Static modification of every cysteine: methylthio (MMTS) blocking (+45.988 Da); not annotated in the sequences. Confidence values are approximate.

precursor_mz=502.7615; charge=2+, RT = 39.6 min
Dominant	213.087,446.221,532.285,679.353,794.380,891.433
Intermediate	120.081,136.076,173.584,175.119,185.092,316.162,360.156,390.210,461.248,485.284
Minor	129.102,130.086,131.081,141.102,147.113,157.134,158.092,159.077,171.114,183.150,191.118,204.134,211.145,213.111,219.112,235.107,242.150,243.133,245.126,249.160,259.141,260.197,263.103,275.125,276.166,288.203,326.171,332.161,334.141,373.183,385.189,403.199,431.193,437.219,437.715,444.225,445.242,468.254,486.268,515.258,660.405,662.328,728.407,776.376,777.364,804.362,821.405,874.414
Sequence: IPDFAANTR
Estimated confidence: 99%
Chemical formula: C44H69N13O14
Explained intensity: 84%
Bond coverage: 8 of 8
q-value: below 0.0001
Precursor neutral mass: 1003.508 Da
Assignments: 794.380 y7, 679.353 y6, 891.433 y8, 532.285 y5, 446.221 y8^2, 213.087 int(PD), 461.248 y4, 185.092 int(PD-28), 175.119 y1, 360.156 int(PDF), 120.081 imm. F, 390.210 y3, 183.150 a2, 211.145 b2, 431.193 int(PDFA), 158.092 y1-17, 276.166 y2, 373.183 y3-17, 662.328 y6-17, 437.219 y8-18^2, 776.376 y7-18, 235.107 int(DF-28), 263.103 int(DF), 326.171 b3, 444.225 y4-17, 334.141 int(DFA), 874.414 y8-17, 191.118 int(FA-28), 515.258 y5-17, 219.112 int(FA), 259.141 y2-17

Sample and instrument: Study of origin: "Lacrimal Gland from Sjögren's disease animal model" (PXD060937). Taxon: Mus musculus. Experimental condition: material: lacrimal gland; strain: NOR/LtJ (NOD-derived); health: Sjögren's disease model (dry eye); time: 38 weeks of age; extract: urea lysate, S-Trap tryptic digest. Peptides were produced with trypsin as the protease. Instrument: Orbitrap Fusion ETD, HCD.